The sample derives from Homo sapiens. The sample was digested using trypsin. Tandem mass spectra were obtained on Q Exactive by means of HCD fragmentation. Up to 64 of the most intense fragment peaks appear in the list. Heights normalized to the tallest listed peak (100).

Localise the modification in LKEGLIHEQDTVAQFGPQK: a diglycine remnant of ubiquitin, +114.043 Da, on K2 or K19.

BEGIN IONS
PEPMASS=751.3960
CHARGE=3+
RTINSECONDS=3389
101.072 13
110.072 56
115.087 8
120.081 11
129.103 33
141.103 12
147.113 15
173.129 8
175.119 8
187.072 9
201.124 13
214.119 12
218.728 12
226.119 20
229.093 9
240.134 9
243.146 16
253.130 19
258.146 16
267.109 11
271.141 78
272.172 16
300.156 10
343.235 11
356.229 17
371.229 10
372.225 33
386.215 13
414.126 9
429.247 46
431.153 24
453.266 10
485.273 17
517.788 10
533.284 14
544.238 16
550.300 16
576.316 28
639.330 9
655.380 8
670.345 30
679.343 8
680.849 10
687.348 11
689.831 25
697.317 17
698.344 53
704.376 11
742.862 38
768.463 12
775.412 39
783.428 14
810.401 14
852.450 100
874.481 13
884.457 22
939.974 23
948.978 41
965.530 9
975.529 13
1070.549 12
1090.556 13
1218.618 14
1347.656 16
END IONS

Answer: K2 (LK(+114.04)EGLIHEQDTVAQFGPQK). What is seen for y4 at 429.247, y7 at 775.412 and y17^2+ at 948.978 fits K2 and does not fit K19.

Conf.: high, 99%
Annotation: 101.072 imm Q | 110.072 imm H | 120.081 imm F | 129.103 y1-H2O | 147.113 y1 | 173.129 internal TV-CO | 187.072 internal EG | 201.124 internal TV | 226.119 internal PQ | 258.146 y2-NH3 | 267.109 internal HE | 300.156 internal EGL | 356.229 b2 | 372.225 y3 | 429.247 y4 | 453.266 b7^2+ | 485.273 b3 | 517.788 b8^2+ | 576.316 y5 | 639.330 b10^2+ | 655.380 b5 | 680.849 b11-H2O^2+ | 687.348 y6-NH3 | 704.376 y6 | 742.862 y13^2+ | 768.463 b6 | 775.412 y7 | 874.481 y8 | 884.457 y16^2+ | 939.974 y17-H2O^2+ | 948.978 y17^2+ | 975.529 y9 | 1090.556 y10 | 1218.618 y11 | 1347.656 y12